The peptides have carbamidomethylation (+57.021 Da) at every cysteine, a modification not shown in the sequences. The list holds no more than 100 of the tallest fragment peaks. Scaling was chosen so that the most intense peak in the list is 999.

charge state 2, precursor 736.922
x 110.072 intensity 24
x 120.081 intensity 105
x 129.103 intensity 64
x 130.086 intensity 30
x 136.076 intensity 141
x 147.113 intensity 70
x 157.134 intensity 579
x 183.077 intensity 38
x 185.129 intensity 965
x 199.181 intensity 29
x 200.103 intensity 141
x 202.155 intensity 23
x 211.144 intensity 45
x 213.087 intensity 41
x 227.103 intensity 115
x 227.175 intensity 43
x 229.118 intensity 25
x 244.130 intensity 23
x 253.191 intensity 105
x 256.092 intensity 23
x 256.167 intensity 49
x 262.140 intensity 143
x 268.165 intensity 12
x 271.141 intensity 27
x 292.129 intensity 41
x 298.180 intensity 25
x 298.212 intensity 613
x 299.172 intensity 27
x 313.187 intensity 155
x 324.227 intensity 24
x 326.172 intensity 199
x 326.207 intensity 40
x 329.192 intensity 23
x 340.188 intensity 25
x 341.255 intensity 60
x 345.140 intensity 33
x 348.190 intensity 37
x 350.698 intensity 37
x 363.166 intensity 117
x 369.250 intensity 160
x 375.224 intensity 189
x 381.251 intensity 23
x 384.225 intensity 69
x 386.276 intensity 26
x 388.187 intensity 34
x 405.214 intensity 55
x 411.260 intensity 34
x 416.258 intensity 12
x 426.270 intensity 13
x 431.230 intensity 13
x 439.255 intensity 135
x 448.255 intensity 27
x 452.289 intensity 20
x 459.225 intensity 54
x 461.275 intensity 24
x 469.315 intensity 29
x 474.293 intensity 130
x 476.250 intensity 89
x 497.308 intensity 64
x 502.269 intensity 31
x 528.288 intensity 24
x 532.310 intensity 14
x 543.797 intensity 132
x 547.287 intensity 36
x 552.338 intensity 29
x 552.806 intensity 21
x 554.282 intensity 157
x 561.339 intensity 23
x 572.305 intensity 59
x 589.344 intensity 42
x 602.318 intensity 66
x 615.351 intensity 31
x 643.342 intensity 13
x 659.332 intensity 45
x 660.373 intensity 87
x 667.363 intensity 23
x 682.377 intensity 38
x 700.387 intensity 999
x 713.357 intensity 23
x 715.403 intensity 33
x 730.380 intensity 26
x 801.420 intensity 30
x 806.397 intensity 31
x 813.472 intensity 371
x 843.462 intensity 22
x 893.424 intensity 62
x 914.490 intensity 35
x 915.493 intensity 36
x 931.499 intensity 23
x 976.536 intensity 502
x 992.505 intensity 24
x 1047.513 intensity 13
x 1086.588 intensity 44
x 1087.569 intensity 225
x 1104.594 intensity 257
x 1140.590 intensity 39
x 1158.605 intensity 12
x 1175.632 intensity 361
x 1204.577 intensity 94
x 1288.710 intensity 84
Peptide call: ALLAQYLPEVIDK
ID confidence: confident
Could also be: none close
Modifications: none | Explained intensity: 81% | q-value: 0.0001 | Precursor neutral mass: 1471.829 Da | Order not shown by the fragments: A1-L2, P8-E9
Assignments: 147.113 = y1 | 262.140 = y2 | 375.224 = y3 | 474.293 = y4 | 700.387 = y6 | 350.698 = y6++ | 813.472 = y7 | 976.536 = y8 | 1104.594 = y9 | 552.806 = y9++ | 1175.632 = y10 | 1288.710 = y11 | 185.129 = b2 | 298.212 = b3 | 369.250 = b4 | 497.308 = b5 | 660.373 = b6 | 129.103 = y1-H2O | 130.086 = y1-NH3 | 244.130 = y2-H2O | 682.377 = y6-H2O | 1086.588 = y9-H2O | 1087.569 = y9-NH3 | 543.797 = y9-H2O++ | 1158.605 = y10-NH3 | 643.342 = b6-NH3 | 157.134 = a2 | 341.255 = a4 | 469.315 = a5 | 199.181 = internal LL-CO | 200.103 = internal AQ | 211.144 = internal LP | 227.103 = internal PE | 227.175 = internal LL | 229.118 = internal EV | 292.129 = internal QY | 313.187 = internal LAQ | 326.172 = internal PEV | 340.188 = internal LPE | 363.166 = internal AQY | 405.214 = internal QYL | 426.270 = internal LLAQ | 439.255 = internal LPEV | 476.250 = internal LAQY | 502.269 = internal QYLP | 554.282 = internal PEVID | 136.076 = imm(Y)

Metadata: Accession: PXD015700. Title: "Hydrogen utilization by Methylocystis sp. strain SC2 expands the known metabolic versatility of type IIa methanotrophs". This one is from Methylocystis hydrogenophila. Experimental condition: strain: SC2; material: cells. Digestion of the proteins employed trypsin. Data acquired on Q Exactive.